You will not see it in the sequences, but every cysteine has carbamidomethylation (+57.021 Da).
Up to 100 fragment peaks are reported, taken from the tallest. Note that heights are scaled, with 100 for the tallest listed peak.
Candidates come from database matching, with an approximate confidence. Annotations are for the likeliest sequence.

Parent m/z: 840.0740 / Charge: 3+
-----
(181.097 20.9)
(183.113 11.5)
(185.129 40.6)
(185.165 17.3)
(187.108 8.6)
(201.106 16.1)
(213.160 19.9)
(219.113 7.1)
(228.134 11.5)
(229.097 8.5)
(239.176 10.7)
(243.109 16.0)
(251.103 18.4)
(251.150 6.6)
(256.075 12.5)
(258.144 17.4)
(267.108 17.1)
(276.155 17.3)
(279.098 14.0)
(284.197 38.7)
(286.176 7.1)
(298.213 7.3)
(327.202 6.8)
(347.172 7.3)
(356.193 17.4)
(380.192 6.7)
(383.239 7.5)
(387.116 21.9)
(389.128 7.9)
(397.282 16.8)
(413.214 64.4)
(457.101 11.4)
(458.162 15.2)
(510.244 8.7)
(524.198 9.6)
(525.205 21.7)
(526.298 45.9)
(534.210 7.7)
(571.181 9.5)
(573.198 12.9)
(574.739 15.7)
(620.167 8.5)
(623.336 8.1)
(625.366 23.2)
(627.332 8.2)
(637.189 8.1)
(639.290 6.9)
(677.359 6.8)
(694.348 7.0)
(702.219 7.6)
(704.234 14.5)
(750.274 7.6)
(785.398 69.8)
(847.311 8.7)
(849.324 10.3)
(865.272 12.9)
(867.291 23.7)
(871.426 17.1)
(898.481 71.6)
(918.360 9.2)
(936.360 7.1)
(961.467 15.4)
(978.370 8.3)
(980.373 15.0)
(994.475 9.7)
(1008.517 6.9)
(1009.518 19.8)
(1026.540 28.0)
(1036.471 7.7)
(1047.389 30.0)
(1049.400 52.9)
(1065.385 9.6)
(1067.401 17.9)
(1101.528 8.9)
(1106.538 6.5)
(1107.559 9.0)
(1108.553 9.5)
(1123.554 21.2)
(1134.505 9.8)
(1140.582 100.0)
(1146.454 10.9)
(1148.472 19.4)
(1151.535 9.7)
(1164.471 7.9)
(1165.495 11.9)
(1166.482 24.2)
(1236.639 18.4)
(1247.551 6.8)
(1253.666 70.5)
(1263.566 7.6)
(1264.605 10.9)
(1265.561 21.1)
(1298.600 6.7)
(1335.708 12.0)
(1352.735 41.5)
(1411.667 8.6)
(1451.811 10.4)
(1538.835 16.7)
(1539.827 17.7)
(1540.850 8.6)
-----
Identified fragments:
ion	m/z
internal VL-CO	185.165
internal SV	187.108
a2	201.106
internal VL	213.160
internal LN	228.134
b2	229.097
internal NQ	243.109
internal DY-CO	251.103
internal LH	251.150
y2-H2O	258.144
internal HE	267.108
y2	276.155
internal DY	279.098
internal SVV	286.176
internal VLN	327.202
internal LNQ	356.193
internal LHE	380.192
b3	389.128
y3	413.214
y4	526.298
internal PCAED	573.198
y5	625.366
y10^2	627.332
b6	704.234
y6	785.398
b7	867.291
y7	898.481
y8-NH3	1009.518
y8	1026.540
b9-H2O	1049.400
y9-NH3	1123.554
y9	1140.582
b10-H2O	1148.472
b10	1166.482
y10-NH3	1236.639
b11-H2O	1247.551
y10	1253.666
b11	1265.561
y11-NH3	1335.708
y11	1352.735
y12	1451.811
y13	1538.835
y13 13C	1539.827
Putative peptide: MPCAEDYLSVVLNQLCVLHEK
Assignment confidence: 0.98
PTMs: only the fixed ones
Chemical formula: C109H176N28O34S3
Mass error: -2.5 ppm
Organism: Homo sapiens

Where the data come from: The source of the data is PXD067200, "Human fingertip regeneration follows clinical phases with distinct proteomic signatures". The sample analysed here came from Homo sapiens. Experimental condition: material: wound fluid; clinical group: fingertip amputation wound; treatment: silicone finger cap. The proteins underwent trypsin digestion. Mass spectrometer: Q Exactive HF.